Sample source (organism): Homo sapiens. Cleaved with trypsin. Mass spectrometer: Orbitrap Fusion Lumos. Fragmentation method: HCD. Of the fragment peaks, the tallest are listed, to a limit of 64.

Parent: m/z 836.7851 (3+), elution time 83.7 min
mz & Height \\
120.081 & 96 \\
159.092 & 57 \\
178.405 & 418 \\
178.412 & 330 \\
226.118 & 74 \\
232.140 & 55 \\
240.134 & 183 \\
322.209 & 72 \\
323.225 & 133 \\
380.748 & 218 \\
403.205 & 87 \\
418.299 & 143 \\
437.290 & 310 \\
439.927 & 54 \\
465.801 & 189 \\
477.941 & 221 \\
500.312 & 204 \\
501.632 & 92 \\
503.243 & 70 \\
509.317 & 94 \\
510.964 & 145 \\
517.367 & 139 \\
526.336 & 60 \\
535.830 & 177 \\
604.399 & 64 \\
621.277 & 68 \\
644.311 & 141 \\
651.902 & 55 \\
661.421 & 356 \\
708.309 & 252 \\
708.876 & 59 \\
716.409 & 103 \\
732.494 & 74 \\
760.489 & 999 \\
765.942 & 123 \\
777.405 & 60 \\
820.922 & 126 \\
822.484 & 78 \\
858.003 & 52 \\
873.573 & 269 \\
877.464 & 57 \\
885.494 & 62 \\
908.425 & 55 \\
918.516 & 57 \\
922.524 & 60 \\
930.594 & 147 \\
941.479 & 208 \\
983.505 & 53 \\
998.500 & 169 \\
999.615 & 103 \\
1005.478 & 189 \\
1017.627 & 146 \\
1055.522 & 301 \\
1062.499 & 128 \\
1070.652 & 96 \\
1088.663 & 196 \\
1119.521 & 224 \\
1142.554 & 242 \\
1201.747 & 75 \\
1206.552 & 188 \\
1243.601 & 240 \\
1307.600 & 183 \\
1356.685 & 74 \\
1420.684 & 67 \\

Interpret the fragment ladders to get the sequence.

A precursor at m/z 836.7851 with charge 3+ means a neutral mass of 2507.333 Da.

Take water plus a proton (19.018) as the start and read the y series from the C-terminus:
y2 232.140: +213.122 = possibly G + R, or N + V (order not shown)
y4 403.205: +171.065 = possibly G + N (order not shown)
y6 621.277: +218.072 = possibly A + M(+15.99), or M + S (order not shown)
y7 708.309: +87.032 = S
y9 908.425: +200.116 = possibly L/I + S, or T + V (order not shown)
y10 1005.478: +97.053 = P
y11 1062.499: +57.021 = G
y12 1119.521: +57.022 = G
y13 1206.552: +87.031 = S
y14 1307.600: +101.048 = T
y15 1420.684: +113.084 = L/I
Final y -> MH+: 1087.66 = unidentified residues

The b ladder begins at 1.007 (a proton) and is read from the N-terminus:
b1 418.299: +417.292 = L/I with the terminal +304.21
b2 517.367: +99.068 = V
b3 604.399: +87.032 = S
b4 661.421: +57.022 = G
b5 760.489: +99.068 = V
b6 873.573: +113.084 = L/I
b7 930.594: +57.021 = G
b8 1017.627: +87.033 = S
b9 1088.663: +71.036 = A
b10 1201.747: +113.084 = L/I

That gives [+304.2071]-LVSGVLGSALTSGGP[200.116 Da]S[218.072 Da][171.065 Da][213.122 Da]; these steps do not settle the rest. L stands for leucine or isoleucine, which have the same mass.

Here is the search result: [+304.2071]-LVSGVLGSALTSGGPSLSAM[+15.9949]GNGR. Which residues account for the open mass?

- SL: calculated 200.116, observed 200.116
- AM[+15.9949]: calculated 218.073, observed 218.072
- GN: calculated 171.064, observed 171.065
- GR: calculated 213.123, observed 213.122
The peptide's calculated mass is 2507.334 Da.

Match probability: 99%
Marked peaks: 232.140 is y2 | 403.205 is y4 | 418.299 is b1 | 503.243 is y10++ | 517.367 is b2 | 604.399 is b3 | 621.277 is y6 | 644.311 is y7-CH4SO | 661.421 is b4 | 708.309 is y7 | 732.494 is a5 | 760.489 is b5 | 873.573 is b6 | 908.425 is y9 | 930.594 is b7 | 941.479 is y10-CH4SO | 998.500 is y11-CH4SO | 999.615 is b8-H2O | 1005.478 is y10 | 1017.627 is b8 | 1055.522 is y12-CH4SO | 1062.499 is y11 | 1070.652 is b9-H2O | 1088.663 is b9 | 1119.521 is y12 | 1142.554 is y13-CH4SO | 1201.747 is b10 | 1206.552 is y13 | 1243.601 is y14-CH4SO | 1307.600 is y14 | 1356.685 is y15-CH4SO | 1420.684 is y15